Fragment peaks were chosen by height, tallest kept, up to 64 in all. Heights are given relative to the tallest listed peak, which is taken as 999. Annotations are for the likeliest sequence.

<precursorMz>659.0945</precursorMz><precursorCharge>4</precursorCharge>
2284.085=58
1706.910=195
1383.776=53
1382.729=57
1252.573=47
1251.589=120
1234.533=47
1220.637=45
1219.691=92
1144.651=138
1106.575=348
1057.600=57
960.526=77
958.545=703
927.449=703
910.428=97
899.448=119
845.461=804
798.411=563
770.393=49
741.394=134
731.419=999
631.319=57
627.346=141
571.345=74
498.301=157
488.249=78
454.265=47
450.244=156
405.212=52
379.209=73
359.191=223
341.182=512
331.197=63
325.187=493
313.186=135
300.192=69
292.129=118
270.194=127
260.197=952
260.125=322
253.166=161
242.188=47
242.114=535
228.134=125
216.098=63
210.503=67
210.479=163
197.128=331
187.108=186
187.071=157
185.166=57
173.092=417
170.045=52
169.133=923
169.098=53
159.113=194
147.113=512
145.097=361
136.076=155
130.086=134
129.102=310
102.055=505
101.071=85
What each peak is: 147.11 (y1 +K) | 260.20 (y2 +I) | 571.35 (y5 +PVD) | 1106.58 (y9) | 1382.73 (y11 +YI) | 1706.91 (y14 +PVQ) | 270.19 (b2 +LR) | 498.30 (b4 +LD) | 627.35 (b5 +E) | 741.39 (b6 +N) | 798.41 (b7 +G) | 927.45 (b8 +E) | 129.10 (y1-18) | 130.09 (y1-17) | 242.19 (y2-18) | 253.17 (b2-17) | 910.43 (b8-17) | 325.19 (int PVQ) | 405.21 (int QYI) | 488.25 (int PVQY) | 101.07 (Imm-Q) | 102.06 (Imm-E) | 136.08 (Imm-Y)
First choice: LRLDENGEPVQYISEYRPVDIK
Probability: 99%
Modified residues: none | Chemical formula: C117H185N31O38 | Precursor error: -0.3 ppm | Intensity explained: 41% | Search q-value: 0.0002 | Protein match: Surfactin synthase subunit 1 (srfAA, P27206) | Residues whose order the peaks leave open: L1-R2, L3-D4, P9-Q11, Y12-I13, S14-R17, P18-D20

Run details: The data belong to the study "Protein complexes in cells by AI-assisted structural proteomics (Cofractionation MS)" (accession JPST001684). The analysed material came from Bacillus subtilis subsp. subtilis str. 168. Recorded for this sample: strain: 168. The digest was prepared with trypsin. Note that the instrument was Q Exactive.